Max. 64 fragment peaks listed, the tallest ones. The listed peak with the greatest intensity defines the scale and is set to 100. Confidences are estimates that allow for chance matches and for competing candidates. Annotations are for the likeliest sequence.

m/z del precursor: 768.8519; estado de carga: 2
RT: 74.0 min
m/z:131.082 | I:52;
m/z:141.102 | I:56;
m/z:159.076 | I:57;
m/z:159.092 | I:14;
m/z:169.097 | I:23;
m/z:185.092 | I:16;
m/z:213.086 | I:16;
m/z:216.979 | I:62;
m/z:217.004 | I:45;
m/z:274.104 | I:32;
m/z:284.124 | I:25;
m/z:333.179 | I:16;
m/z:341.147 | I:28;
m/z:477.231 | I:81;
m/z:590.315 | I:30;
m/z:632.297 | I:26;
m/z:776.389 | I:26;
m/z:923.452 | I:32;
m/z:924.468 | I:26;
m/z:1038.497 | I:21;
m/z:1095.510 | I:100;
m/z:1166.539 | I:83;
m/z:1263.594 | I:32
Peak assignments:
mz,ion
1095.51,y_10+
1166.54,y_11+
477.23,y_5+
159.08,b_2+
141.10,int(PA-CO)
131.08,a_2+
274.10,b_3+
923.45,y_8+
1263.59,y_12+
590.32,y_6+
341.15,int(DPAG)
776.39,y_7+
632.30,y_12++
284.12,int(ADP)
169.10,int(PA)
1038.50,y_9+
185.09,int(DP-CO)
213.09,int(DP)
333.18,y_3+
159.09,W immonium
Top hit: SADPAGDFWLGSGEK 99%
Molecular formula: C68H97N17O24; Monoisotopic mass: 1535.6892 Da; Error: +0.0 ppm; Protein match: VOC family protein (IGS65_000360, A0AAX1K365); Location: 45-59; Taxon: Streptococcus mutans; Precursor neutral mass: 1535.689 Da; Order not shown by the fragments: S1-A2, G11-S12, G13-K15

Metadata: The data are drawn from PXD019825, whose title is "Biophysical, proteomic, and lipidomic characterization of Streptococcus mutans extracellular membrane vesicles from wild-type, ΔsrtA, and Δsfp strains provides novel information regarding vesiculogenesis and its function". The biological source of the sample is Streptococcus mutans serotype C. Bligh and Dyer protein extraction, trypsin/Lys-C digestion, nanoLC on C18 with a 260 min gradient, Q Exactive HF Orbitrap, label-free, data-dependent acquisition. Digested with trypsin. The experiment used Q Exactive HF as its mass spectrometer.